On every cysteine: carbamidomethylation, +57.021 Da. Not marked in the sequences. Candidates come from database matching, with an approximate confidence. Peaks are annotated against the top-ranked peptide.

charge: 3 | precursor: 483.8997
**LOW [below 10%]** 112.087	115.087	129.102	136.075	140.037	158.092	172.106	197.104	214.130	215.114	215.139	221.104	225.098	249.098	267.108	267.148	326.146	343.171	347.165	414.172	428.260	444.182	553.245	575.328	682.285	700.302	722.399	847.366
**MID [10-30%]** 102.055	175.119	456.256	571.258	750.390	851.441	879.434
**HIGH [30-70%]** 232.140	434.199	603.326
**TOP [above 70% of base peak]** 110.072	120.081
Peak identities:
102.055	Imm-E
110.072	Imm-H
112.087	Imm-R-NH3
120.081	Imm-F
158.092	y1-NH3
175.119	y1
197.104	b2-NH3
214.130	b2
215.114	y2-NH3
225.098	int(HS)
232.140	y2
249.098	int(EH-H2O)
267.108	int(EH)
326.146	b3-NH3
343.171	b3
347.165	y3
428.260	a4
434.199	y4
456.256	b4
553.245	y5-H2O
571.258	y5
575.328	a5
603.326	b5
682.285	y6-H2O
700.302	y6
722.399	a6
750.390	b6
847.366	y7
851.441	a7
879.434	b7
Proposed sequence: GREIFFEHSDGR, confident, 99%
Modifications: none; Formula: C63H92N20O20; Share of listed intensity explained: 97%; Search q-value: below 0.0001; Observed mass: 1448.677 Da; Residues whose order the peaks leave open: G1-R2

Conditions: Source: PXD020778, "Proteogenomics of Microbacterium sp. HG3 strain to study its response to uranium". Sample origin: Microbacterium sp. The enzyme used for digestion was trypsin. Instrument | Q Exactive HF.